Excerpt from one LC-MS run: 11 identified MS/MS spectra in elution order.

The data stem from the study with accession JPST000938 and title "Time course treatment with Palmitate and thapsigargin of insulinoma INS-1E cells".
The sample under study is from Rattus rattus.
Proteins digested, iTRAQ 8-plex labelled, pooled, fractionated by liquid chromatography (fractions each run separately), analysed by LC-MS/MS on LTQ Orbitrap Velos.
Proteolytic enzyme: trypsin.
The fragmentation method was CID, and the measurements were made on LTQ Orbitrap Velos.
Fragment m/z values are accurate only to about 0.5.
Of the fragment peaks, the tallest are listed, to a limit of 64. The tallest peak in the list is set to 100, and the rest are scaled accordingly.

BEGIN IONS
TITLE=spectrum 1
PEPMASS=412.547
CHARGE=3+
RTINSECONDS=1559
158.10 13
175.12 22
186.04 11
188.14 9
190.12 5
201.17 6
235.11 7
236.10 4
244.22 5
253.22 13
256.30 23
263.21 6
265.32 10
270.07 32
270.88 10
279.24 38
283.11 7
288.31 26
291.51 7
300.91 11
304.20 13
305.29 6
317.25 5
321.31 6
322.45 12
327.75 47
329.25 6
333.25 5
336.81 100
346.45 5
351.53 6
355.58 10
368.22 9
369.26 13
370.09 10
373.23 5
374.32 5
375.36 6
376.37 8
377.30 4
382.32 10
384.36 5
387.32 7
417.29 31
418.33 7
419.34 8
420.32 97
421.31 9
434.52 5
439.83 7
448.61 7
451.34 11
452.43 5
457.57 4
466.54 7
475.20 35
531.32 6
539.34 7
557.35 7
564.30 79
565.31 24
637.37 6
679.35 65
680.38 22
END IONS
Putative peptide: [iTRAQ8plex]-DHDFLER - 99%
Ions assigned: y1-NH3 (158.10), y1 (175.12), b2 2+ (279.24), y2 (304.20), b3 2+ (336.81), y3 (417.29), y3 isotope (418.33), b1 (420.32), b1 isotope (421.31), b6 2+ (531.32), b2-H2O (539.34), b2 (557.35), y4 (564.30), y4 isotope (565.31), y5 (679.35), y5 isotope (680.38)

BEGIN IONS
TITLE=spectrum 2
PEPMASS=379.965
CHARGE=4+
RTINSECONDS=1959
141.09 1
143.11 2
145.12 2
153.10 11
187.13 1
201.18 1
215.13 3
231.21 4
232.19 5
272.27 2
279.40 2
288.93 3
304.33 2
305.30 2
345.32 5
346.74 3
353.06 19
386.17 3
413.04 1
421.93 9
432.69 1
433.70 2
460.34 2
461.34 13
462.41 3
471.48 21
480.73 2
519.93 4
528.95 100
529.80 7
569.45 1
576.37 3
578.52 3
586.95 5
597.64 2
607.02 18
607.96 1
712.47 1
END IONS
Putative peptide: [iTRAQ8plex]-GVDVREPDIGR - 99%
Ions assigned: y2-NH3 (215.13), y2 (232.19), y3 (345.32), y9 3+ (353.06), y7 2+ (421.93), b2 (461.34), b2 isotope (462.41), y8 2+ (471.48), y9 2+ (528.95), b3 (576.37), b8 2+ (586.95)

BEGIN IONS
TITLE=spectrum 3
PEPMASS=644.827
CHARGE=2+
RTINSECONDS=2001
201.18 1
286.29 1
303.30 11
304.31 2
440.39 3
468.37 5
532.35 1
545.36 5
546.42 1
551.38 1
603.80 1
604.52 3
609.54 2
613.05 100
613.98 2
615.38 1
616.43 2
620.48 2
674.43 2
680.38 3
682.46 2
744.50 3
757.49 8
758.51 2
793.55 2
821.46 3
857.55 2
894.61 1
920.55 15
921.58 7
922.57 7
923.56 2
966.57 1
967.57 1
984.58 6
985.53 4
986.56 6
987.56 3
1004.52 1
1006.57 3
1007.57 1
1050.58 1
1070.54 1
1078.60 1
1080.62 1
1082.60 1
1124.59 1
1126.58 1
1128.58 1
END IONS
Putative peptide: [iTRAQ8plex]-YM[Oxidation]ELEQR - 90%
Ions assigned: y2 (303.30), a1 (440.39), b1 (468.37), y4 (545.36), y4 isotope (546.42), b3 (744.50), y6 (821.46), b4 (857.55), b5 (986.56), b5 isotope (987.56)

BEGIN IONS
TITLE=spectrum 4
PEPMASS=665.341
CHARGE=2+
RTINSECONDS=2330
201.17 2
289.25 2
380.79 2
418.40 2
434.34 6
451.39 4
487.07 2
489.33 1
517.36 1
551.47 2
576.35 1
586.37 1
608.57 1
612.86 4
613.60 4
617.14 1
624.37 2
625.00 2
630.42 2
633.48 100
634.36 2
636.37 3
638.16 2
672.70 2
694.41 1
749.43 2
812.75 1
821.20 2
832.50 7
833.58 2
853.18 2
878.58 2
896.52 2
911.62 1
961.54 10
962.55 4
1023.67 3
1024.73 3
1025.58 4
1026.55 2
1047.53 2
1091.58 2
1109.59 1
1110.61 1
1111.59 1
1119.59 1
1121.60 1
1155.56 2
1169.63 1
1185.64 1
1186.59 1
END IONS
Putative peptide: [iTRAQ8plex]-EM[Oxidation]IFNAER - 90%
Ions assigned: b1 (434.34), y5 (636.37), y6 (749.43), y7-H2O (878.58), y7 (896.52), b6 (1026.55)

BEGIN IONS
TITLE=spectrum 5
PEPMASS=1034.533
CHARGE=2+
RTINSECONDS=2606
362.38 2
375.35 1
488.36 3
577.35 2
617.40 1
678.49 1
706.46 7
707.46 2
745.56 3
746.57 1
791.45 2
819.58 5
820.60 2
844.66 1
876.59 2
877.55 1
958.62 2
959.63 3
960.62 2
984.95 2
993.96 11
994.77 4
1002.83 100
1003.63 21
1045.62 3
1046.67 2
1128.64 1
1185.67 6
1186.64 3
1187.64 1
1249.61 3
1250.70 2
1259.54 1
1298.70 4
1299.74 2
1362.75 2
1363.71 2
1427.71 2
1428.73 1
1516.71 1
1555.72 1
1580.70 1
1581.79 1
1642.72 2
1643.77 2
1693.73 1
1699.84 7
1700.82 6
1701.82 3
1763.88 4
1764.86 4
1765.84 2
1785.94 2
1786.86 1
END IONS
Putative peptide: [iTRAQ8plex]-GSQELGM[Oxidation]SNVQELSLR - 90%
Ions assigned: y3 (375.35), y4 (488.36), b3 (577.35), y5 (617.40), b4 (706.46), b4 isotope (707.46), y6 (745.56), y6 isotope (746.57), b5 (819.58), b5 isotope (820.60), b6 (876.59), b6 isotope (877.55), y9 (1045.62), y9 isotope (1046.67), y11 (1249.61), y11 isotope (1250.70), y12 (1362.75), y12 isotope (1363.71), b14-NH3 (1763.88), b14-NH3 isotope (1764.86)

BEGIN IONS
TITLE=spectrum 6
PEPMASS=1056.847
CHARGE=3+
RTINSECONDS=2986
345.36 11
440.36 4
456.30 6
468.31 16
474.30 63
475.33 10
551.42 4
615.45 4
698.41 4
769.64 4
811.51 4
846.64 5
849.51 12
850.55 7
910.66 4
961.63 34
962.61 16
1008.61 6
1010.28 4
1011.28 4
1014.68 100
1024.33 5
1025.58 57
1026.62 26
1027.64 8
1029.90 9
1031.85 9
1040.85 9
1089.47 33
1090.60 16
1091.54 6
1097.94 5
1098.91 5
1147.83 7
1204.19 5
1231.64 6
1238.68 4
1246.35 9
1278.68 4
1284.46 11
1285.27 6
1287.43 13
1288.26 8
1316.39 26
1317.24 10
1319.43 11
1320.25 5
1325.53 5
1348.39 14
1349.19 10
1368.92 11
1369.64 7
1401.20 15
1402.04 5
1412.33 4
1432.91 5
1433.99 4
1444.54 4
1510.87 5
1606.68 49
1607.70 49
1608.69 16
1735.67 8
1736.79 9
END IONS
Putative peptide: [iTRAQ8plex]-YM[Oxidation]M[Oxidation]IVDPAISSSGPAGSYRPYDEGLR - 90%
Ions assigned: y3 (345.36), a1 (440.36), y4-H2O (456.30), b1 (468.31), y4 (474.30), y4 isotope (475.33), b2 (615.45), y14 2+ (769.64), y7 (849.51), y7 isotope (850.55), y20-H2O 2+ or y20-NH3 2+ (1031.85), y20 2+ (1040.85), b6 (1089.47), b6 isotope (1090.60), y21 2+ (1097.94), y22 2+ (1147.83), y23 2+ (1204.19), y10-NH3 (1238.68), b22 2+ (1348.39)

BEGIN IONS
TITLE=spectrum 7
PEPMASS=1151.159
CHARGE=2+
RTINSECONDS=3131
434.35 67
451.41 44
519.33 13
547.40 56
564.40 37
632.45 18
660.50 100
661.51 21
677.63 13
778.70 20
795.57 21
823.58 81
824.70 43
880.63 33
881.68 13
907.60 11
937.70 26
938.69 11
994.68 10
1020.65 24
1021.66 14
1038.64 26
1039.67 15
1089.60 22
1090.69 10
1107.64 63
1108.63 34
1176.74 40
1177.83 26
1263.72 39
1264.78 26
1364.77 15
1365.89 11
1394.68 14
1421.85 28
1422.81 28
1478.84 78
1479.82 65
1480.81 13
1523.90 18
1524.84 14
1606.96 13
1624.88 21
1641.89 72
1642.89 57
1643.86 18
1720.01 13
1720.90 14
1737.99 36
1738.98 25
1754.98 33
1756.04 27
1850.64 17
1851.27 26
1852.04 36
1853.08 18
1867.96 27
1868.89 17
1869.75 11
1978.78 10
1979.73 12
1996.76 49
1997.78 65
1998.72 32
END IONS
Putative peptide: [iTRAQ8plex]-ELLYGGTSPTAETILK[iTRAQ8plex] - 99%
Ions assigned: b1 (434.35), y1 (451.41), a2 (519.33), b2 (547.40), y2 (564.40), a3 (632.45), b3 (660.50), b3 isotope (661.51), y3 (677.63), y4 (778.70), a4 (795.57), b4 (823.58), b4 isotope (824.70), b5 (880.63), b5 isotope (881.68), y5 (907.60), b6 (937.70), b6 isotope (938.69), b7-H2O (1020.65), b7-H2O isotope (1021.66), b7 (1038.64), b7 isotope (1039.67), b8-H2O (1107.64), b8-H2O isotope (1108.63), y8 (1176.74), y8 isotope (1177.83), y9 (1263.72), y9 isotope (1264.78), y10 (1364.77), y10 isotope (1365.89), b11 (1394.68), y11 (1421.85), y11 isotope (1422.81), y12 (1478.84), y12 isotope (1479.82), b12 (1523.90), b12 isotope (1524.84), b13-H2O (1606.96), b13 (1624.88), y13 (1641.89), y13 isotope (1642.89), b14-H2O (1720.01), b14-H2O isotope (1720.90), b14 (1737.99), b14 isotope (1738.98), y14 (1754.98), y14 isotope (1756.04), y15 (1867.96), y15 isotope (1868.89)

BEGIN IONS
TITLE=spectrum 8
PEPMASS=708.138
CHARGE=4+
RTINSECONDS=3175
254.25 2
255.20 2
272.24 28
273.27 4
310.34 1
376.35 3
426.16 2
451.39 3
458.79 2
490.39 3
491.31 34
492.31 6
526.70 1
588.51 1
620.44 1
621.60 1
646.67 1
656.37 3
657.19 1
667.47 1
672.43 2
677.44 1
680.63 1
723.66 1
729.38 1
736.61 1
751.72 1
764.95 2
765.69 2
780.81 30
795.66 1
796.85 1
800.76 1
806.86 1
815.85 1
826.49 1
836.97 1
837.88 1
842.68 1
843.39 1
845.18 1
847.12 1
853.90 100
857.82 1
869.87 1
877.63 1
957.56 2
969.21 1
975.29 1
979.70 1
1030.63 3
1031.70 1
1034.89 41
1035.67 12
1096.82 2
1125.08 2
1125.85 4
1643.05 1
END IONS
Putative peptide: [iTRAQ8plex]-ADPGRDPLLAFAPRPAELGPPDPR - 99%
Ions assigned: y2 (272.24), b1 (376.35), b6 2+ (458.79), b2 (491.31), b2 isotope (492.31), b10 2+ (656.37), b12 2+ (764.95), y22 3+ (780.81), b22 3+ (853.90), y10-H2O (1030.63), y10-H2O isotope (1031.70), b19 2+ (1125.08)

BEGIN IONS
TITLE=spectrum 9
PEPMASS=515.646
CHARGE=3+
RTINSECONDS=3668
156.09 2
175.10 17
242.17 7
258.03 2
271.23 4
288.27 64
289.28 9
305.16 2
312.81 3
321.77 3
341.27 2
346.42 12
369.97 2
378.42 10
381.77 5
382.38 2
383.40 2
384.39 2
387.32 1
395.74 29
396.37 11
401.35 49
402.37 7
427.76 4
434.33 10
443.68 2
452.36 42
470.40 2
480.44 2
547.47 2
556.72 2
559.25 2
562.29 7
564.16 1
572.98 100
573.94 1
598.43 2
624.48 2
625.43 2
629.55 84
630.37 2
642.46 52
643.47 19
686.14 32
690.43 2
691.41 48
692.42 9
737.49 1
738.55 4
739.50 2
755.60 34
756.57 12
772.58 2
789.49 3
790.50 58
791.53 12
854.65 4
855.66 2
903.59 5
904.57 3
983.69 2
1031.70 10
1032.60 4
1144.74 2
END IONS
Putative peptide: [iTRAQ8plex]-EQEVLQLLIR - 99%
Ions assigned: y1 (175.10), y2-NH3 (271.23), y2 (288.27), y5-H2O 2+ (312.81), y5 2+ (321.77), b3 2+ (346.42), y6 2+ (378.42), y3-H2O (383.40), y3-NH3 (384.39), b4 2+ (395.74), y3 (401.35), y3 isotope (402.37), y7 2+ (427.76), b1 (434.33), b5 2+ (452.36), b2 (562.29), b7 2+ (572.98), y5-NH3 (625.43), b8 2+ (629.55), y5 (642.46), y5 isotope (643.47), b9 2+ (686.14), b3 (691.41), b3 isotope (692.42), y6-NH3 (738.55), y6-NH3 isotope (739.50), y6 (755.60), y6 isotope (756.57), b4 (790.50), b4 isotope (791.53), y7 (854.65), y7 isotope (855.66), b5 (903.59), b5 isotope (904.57), y8 (983.69), b6 (1031.70), b6 isotope (1032.60), b7 (1144.74)

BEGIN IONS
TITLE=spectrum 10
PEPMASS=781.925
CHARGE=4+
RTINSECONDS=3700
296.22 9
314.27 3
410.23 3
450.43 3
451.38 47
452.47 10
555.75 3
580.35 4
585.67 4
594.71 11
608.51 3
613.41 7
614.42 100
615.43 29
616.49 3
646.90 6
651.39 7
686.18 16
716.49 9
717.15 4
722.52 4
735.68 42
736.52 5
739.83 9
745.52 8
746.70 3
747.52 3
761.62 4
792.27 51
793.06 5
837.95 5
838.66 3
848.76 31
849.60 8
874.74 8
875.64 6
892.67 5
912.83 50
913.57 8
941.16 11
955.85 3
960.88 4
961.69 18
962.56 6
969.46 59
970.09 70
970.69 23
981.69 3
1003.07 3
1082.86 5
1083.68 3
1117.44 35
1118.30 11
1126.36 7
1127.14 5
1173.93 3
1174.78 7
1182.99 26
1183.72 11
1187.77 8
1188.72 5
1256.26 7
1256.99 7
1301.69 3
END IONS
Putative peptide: [iTRAQ8plex]-LREYDEPYVLLQNPESLFYK[iTRAQ8plex] - 99%
Ions assigned: y1 (451.38), y1 isotope (452.47), y7 2+ (594.71), y2 (614.42), y2 isotope (615.43), b8 2+ (686.18), b9 2+ (735.68), y3 (761.62), b10 2+ (792.27), b11 2+ (848.76), y4 (874.74), y4 isotope (875.64), b12 2+ (912.83), y5 (961.69), y5 isotope (962.56), b13 2+ (969.46), b5 (981.69), b15 2+ (1082.86), b16-H2O 2+ (1117.44), b16 2+ (1126.36), b17 2+ (1182.99), y7 (1187.77), y7 isotope (1188.72), b18 2+ (1256.26), y8 (1301.69)

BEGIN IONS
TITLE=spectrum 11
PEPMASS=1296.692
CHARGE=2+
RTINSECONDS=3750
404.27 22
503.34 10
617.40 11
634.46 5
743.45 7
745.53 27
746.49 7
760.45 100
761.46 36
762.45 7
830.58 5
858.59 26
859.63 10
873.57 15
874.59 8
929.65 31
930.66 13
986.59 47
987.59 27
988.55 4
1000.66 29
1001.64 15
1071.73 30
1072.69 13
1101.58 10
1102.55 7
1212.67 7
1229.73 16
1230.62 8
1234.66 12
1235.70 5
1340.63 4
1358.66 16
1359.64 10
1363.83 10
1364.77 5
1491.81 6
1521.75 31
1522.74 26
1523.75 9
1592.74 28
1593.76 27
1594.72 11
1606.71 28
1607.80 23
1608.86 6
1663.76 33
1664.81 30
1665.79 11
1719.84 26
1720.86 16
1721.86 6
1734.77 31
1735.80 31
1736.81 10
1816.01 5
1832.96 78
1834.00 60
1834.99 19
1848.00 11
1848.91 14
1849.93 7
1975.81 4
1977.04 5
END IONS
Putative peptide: [iTRAQ8plex]-VVNQLAAAYEQDLLPGGC[Carbamidomethyl]TLR - 99%
Ions assigned: b1 (404.27), b2 (503.34), b3 (617.40), y7-NH3 (743.45), b4 (745.53), b4 isotope (746.49), y7 (760.45), y7 isotope (761.46), a5 (830.58), b5 (858.59), b5 isotope (859.63), y8 (873.57), y8 isotope (874.59), b6 (929.65), b6 isotope (930.66), y9 (986.59), y9 isotope (987.59), b7 (1000.66), b7 isotope (1001.64), b8 (1071.73), b8 isotope (1072.69), y10 (1101.58), y10 isotope (1102.55), y11-NH3 (1212.67), y11 (1229.73), y11 isotope (1230.62), b9 (1234.66), b9 isotope (1235.70), y12-H2O (1340.63), y12 (1358.66), y12 isotope (1359.64), b10 (1363.83), b10 isotope (1364.77), b11 (1491.81), y13 (1521.75), y13 isotope (1522.74), y14 (1592.74), y14 isotope (1593.76), b12 (1606.71), b12 isotope (1607.80), y15 (1663.76), y15 isotope (1664.81), b13 (1719.84), b13 isotope (1720.86), y16 (1734.77), y16 isotope (1735.80), b14-NH3 (1816.01), b14 (1832.96), b14 isotope (1834.00), y17 (1848.00), y17 isotope (1848.91), y18 (1975.81)